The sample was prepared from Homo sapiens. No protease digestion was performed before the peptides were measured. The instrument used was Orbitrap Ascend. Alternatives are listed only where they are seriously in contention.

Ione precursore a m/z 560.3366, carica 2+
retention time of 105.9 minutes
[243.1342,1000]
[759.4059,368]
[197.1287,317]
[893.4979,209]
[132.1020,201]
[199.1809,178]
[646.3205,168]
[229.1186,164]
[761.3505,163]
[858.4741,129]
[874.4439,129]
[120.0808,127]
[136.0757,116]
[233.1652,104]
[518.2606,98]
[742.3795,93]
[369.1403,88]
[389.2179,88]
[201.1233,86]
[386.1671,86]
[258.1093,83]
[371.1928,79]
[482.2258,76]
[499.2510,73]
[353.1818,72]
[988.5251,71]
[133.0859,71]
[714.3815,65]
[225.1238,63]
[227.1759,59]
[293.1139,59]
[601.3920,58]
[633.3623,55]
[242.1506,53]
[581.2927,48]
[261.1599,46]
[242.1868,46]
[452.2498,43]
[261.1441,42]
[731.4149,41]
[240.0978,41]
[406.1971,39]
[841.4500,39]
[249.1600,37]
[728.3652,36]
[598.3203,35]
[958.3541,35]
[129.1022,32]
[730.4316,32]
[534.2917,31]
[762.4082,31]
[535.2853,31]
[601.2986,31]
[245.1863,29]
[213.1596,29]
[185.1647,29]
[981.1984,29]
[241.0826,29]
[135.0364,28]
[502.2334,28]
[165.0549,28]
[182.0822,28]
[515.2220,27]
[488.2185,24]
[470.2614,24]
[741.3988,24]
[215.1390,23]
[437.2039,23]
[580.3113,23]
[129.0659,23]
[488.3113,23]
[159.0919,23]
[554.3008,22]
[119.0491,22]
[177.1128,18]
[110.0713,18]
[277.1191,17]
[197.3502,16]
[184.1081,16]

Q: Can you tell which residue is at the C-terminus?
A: Leucine or isoleucine [L/I].

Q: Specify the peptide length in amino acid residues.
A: Its length is 9 residues.

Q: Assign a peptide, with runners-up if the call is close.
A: ILYELKVEL (0.99)

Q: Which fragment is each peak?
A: 132.1020 -> y1 | 136.0757 -> imm. Y | 199.1809 -> a2 | 227.1759 -> b2 | 243.1342 -> y2-18 | 261.1441 -> y2 | 406.1971 -> internal LYE | 488.3113 -> y4 | 534.2917 -> internal YELK | 601.3920 -> y5 | 730.4316 -> y6 | 893.4979 -> y7

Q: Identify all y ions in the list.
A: y1, y2, y4, y5, y6 and y7.

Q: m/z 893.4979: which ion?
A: m/z 893.4979, ion y7, the last 7 residues (YELKVEL), charge 1+.

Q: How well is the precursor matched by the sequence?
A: Expected m/z 560.3366; deviation -0.1 ppm.